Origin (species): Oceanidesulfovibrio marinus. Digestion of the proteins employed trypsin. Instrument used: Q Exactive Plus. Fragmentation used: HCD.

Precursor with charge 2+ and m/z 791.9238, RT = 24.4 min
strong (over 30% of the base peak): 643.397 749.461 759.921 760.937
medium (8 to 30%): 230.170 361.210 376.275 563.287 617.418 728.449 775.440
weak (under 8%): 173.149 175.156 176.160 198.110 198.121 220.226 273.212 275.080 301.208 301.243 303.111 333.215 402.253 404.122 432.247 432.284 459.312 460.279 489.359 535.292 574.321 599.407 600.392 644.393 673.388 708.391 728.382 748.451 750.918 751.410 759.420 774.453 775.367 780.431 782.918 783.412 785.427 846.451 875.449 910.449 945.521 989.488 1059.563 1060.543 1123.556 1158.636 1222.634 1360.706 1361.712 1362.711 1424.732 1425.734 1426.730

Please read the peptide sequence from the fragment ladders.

Precursor m/z 791.9238 at 2+ works out to 1581.833 Da neutral mass.

Stepping through the y ions from the C-terminus, beginning from water plus a proton (19.018):
y1 376.275: +357.257 = K(+229.16)
y(n) 708.391: +332.116 = an unassigned stretch
y(n) 910.449: +202.058 = possibly A + M, or D + S
y(n) 1123.556: +213.107 = possibly G + R, or N + V
y(n) 1222.634: +99.078 = V
Delta (MH+ - last y): 360.21 = M with the terminal +229.16

b ladder, read from the N-terminal end, beginning with a proton (1.007):
b1 361.210: +360.203 = M with the terminal +229.16
b2 460.279: +99.069 = V
b3 574.321: +114.042 = N
b4 673.388: +99.067 = V
b6 875.449: +202.061 = possibly A + M, or D + S
b7 989.488: +114.039 = N
End of the b ladder to MH+ - H2O: 575.34 = an unassigned stretch

Given the precursor mass, the b ion at 989.488 and the y ion at 376.275 break bonds that are 218.08 apart: possibly A + M(+15.99), or M + S

These singly charged ions give only part of the sequence: [TMT6plex]-MVNV[202.061 Da]N[218.08 Da]K[TMT6plex].

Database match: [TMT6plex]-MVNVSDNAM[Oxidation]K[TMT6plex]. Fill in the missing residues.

SD weighs 202.059, for the gap of 202.061.
AM[Oxidation] weighs 218.073, for the gap of 218.08.
Its calculated mass is 1581.826 Da, and the precursor gives 1581.833.

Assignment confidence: 99%
Explained peaks:
mz,ion
230.170,tag ion
333.215,a1
361.210,b1
376.275,y1
432.284,a2
459.312,y2-CH4SO
460.279,b2
574.321,b3
644.393,y4-CH4SO
673.388,b4
708.391,y4
759.420,y5-CH4SO
759.921,prec-CH4SO^2
782.918,prec-H2O^2
783.412,prec-NH3^2
846.451,y6-CH4SO
875.449,b6
910.449,y6
945.521,y7-CH4SO
989.488,b7
1059.563,y8-CH4SO
1123.556,y8
1158.636,y9-CH4SO
1222.634,y9